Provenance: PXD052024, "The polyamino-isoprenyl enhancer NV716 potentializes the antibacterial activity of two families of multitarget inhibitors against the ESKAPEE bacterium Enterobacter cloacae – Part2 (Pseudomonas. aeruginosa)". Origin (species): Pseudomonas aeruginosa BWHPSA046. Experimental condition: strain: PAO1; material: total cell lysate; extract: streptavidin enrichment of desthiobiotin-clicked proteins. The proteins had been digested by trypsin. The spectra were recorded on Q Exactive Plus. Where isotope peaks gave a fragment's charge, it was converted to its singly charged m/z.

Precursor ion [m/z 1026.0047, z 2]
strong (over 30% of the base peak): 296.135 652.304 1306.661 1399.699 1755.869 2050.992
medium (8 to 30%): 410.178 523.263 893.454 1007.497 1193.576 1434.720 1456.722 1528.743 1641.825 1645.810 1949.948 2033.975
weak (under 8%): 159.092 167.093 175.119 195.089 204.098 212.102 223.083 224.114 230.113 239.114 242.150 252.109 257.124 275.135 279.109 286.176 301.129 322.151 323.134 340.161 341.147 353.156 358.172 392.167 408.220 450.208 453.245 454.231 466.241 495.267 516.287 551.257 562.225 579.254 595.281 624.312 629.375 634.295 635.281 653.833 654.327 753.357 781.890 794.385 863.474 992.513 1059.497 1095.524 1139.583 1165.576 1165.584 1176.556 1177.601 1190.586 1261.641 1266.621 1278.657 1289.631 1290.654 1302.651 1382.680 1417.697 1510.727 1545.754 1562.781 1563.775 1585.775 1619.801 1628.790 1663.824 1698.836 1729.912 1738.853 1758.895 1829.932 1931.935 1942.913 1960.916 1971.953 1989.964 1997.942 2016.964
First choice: TH(cam)NLEPYFESFINNLR
How sure: 70%
Next best: other - 30%
Neutral mass: 2049.995 Da
Fragment assignments:
y1: 175.119
b2: 296.135
b3-H2O: 392.167
b3: 410.178
internal-NLEP: 454.231
a4: 495.267
y4: 516.287
b4: 523.263
internal-H(cam)NLE: 551.257
a5: 624.312
y5: 629.375
b5-H2O: 634.295
b5-NH3: 635.281
b5: 652.304
y7: 863.474
y8: 992.513
b8: 1059.497
y9: 1139.583
y10: 1302.651
y11-NH3: 1382.680
y11: 1399.699
y12-H2O: 1510.727
y12: 1528.743
y13: 1641.825
y14-NH3: 1738.853
y14: 1755.869
y15-H2O: 1931.935
y15: 1949.948
p: 2050.992